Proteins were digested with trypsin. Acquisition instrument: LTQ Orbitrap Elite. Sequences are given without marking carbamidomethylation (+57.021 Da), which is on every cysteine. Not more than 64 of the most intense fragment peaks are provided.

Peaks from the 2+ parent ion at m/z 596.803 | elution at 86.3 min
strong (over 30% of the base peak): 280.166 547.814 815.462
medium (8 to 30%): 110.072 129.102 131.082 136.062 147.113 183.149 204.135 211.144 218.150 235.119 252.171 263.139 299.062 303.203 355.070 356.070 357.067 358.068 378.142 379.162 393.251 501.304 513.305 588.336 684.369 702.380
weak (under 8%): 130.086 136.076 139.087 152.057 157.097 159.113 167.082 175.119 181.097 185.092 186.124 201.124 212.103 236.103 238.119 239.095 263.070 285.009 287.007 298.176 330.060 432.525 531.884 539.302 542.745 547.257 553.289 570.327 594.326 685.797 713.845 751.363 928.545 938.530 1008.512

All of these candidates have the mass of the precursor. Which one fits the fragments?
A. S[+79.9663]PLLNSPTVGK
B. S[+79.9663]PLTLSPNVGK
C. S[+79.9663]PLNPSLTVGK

A (S[+79.9663]PLLNSPTVGK).

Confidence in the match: near certain, 99%
Peak labels:
y1 147.113
y2 204.135
y3 303.203
y5 501.304
y6 588.336
y7 702.380
y8 815.462
y9 928.545
y10++ 513.305
b3 378.142
y1-H2O 129.102
y1-NH3 130.086
y2-H2O 186.124
y6-H2O 570.327
y7-H2O 684.369
b2-H3PO4 167.082
b3-H3PO4 280.166
b4-H3PO4 393.251
b6-H3PO4 594.326
prec-H3PO4++ 547.814
int VG 157.097
int PL-CO 183.149
int SP 185.092
int TV 201.124
int PL 211.144
int PTV 298.176